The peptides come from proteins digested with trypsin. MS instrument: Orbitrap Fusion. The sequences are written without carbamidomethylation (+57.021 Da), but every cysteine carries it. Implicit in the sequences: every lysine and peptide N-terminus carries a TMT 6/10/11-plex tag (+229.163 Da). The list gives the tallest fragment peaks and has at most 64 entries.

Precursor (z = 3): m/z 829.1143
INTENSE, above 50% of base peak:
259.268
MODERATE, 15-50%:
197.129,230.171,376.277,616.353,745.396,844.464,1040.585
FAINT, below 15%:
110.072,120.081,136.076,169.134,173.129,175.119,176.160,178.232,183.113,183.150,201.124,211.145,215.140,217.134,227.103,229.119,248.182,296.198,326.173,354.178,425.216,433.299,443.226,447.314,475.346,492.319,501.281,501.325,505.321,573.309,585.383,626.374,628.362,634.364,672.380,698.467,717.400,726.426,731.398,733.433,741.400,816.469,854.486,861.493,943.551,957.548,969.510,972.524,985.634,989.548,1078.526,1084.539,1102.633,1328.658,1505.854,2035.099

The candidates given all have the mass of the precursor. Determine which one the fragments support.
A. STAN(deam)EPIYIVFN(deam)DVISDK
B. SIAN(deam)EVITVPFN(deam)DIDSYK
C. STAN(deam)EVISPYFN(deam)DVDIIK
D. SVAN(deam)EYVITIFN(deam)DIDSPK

Option B. Ion types: b and y; matched: 1 for A, 12 for B, 1 for C and 1 for D.

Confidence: fairly confident
Close rivals: SIAN(deam)EVITVPFNDIDSYK as its M+1 isotope: doubtful
Annotation under the best match:
120.08 immonium F
136.08 immonium Y
230.17 tag ion
376.28 y_1
501.33 b_3
616.35 b_4
626.37 y_3
717.40 a_5
741.40 y_4
745.40 b_5
816.47 a_6
844.46 b_6
854.49 y_5
957.55 b_7
969.51 y_6
1040.59 b_8-H2O
1084.54 y_7
1328.66 y_9